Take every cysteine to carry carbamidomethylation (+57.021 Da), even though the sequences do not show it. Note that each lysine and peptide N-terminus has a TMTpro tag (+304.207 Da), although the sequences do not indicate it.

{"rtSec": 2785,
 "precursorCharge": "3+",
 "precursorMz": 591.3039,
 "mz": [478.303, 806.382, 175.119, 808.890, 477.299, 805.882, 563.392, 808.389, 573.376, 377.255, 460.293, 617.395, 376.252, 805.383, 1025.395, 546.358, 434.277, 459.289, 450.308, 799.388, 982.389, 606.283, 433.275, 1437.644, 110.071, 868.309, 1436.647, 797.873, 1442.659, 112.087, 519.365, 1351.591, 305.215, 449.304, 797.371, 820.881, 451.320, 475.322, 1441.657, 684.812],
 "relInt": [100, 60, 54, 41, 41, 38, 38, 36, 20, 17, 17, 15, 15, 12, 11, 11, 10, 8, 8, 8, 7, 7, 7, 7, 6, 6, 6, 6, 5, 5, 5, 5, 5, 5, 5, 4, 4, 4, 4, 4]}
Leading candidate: VAAALPGMESTQDR and a sodium ion in place of a proton (+21.982 Da), position not fixed by the fragments (low)
Fragment ions: 175.12 is y1; 606.28 is y5; 684.81 is y13²⁺; 475.32 is b2; 546.36 is b3; 617.40 is b4; 1025.40 is y9-NH3; 1351.59 is y13-NH3; 112.09 is imm(R-NH3); 305.22 is intact tag

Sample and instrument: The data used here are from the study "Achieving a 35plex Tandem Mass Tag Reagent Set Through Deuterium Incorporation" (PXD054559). Organism(s): Homo sapiens. Sample details: material: cells. For digestion, trypsin was used. Fragment ions were generated by HCD.